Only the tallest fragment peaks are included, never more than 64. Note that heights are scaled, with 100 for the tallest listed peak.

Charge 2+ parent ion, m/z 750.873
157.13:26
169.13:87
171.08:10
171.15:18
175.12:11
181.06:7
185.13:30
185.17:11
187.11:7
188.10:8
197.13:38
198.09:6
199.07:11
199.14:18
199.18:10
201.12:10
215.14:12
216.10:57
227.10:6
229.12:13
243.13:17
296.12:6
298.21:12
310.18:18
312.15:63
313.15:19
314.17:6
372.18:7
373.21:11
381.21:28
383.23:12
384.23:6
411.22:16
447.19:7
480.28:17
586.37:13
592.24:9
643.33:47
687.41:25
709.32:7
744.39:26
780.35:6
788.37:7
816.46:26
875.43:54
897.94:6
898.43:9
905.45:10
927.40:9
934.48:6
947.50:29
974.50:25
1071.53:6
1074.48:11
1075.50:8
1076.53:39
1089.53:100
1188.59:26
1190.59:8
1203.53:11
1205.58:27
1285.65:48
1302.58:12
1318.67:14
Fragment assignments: 310.18 -> y2+ +YK, 381.21 -> y3+ +A, 480.28 -> y4+ +V, 744.39 -> y6+ +TY, 875.43 -> y7+ +M, 974.50 -> y8+ +V, 1089.53 -> y9+ +D, 1188.59 -> y10+ +V, 1285.65 -> y11+ +P, 643.33 -> y11++, 216.10 -> b2+ +TN, 313.15 -> b3+ +P, 198.09 -> b2-H2O+, 199.07 -> b2-NH3+, 296.12 -> b3-NH3+, 188.10 -> a2+, 312.15 -> internal-PVD, 314.17 -> internal-VDV, 411.22 -> internal-PVDV, 447.19 -> internal-DVMT
Call: TNPVDVMTYVAYK
Conf.: 99%
Next best: none
Modifications: none
Formula: C68H105N15O21S
Explained intensity: 47%
Protein: Malate dehydrogenase 1 (mdh1, O67655)
Species: Aquifex aeolicus
Precursor neutral mass: 1499.731 Da
Termini: one end was not made by the enzyme
Order taken from the database: T1-N2, T8-Y9, Y12-K13

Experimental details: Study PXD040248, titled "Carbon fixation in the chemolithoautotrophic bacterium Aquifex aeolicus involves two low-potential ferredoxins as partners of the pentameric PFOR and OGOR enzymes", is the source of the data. The sample analysed here came from Aquifex aeolicus. The sample: strain: VF5; material: cells; medium: SME mineral medium with thiosulfate under H2/CO2; time: late exponential phase; extract: total protein extract (5% SDS), S-Trap digestion. Enzyme: trypsin. Acquired on Q Exactive with HCD.